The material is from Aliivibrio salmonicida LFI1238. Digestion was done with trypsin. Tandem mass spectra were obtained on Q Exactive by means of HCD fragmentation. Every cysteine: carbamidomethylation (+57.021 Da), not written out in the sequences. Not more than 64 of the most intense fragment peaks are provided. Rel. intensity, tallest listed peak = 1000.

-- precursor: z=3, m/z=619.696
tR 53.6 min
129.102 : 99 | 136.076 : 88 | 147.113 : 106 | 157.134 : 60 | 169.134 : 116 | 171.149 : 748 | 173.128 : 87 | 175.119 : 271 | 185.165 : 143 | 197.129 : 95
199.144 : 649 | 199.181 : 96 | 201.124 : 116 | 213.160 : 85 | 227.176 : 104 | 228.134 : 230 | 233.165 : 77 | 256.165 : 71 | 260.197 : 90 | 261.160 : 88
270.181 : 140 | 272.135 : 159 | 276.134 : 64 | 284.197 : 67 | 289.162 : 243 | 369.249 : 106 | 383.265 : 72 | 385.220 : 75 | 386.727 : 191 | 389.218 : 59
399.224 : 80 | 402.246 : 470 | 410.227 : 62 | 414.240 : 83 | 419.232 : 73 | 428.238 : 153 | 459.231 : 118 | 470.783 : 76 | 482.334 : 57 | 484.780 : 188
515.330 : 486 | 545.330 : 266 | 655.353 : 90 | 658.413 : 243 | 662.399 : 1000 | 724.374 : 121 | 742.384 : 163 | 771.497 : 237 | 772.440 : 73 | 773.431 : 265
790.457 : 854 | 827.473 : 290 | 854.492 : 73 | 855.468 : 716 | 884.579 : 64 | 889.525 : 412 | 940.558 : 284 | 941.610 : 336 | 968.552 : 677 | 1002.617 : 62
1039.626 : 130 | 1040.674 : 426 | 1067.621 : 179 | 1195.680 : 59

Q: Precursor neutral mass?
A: 1856.066 Da, found by subtracting 1.00728 from the m/z and multiplying the difference by 3.

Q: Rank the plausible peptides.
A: GSTGRPVSLLVQFLLNR - 0.99

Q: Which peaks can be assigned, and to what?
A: y1 175.119, y2 289.162, y3 402.246, y4 515.330, y5 662.399, y6 790.457, y7 889.525, y8 1002.617, b5 459.231, b7 655.353, b8 742.384, b9 855.468, b9^2 428.238, b10 968.552, b10^2 484.780, b11 1067.621, b12 1195.680, y2-NH3 272.135, y3-NH3 385.220, y6-NH3 773.431, b8-H2O 724.374, b9-H2O^2 419.232, a9 827.473, a10 940.558, a11 1039.626, int PV-CO 169.134, int SL-CO 173.128, int LV-CO 185.165, int PV 197.129, int LL-CO 199.181, int SL 201.124, int LV 213.160, int LL 227.176, int VQ 228.134, int FL-CO 233.165, int FL 261.160, int QF 276.134, int QFL 389.218
Probably co-isolated: VVVGLLLGEVIK, charge 2, m/z 619.91; its peaks: y1 147.113, b2 199.144, y2 260.197, y5 545.330, y6 658.413, y7 771.497, y8 884.579, y10 1040.674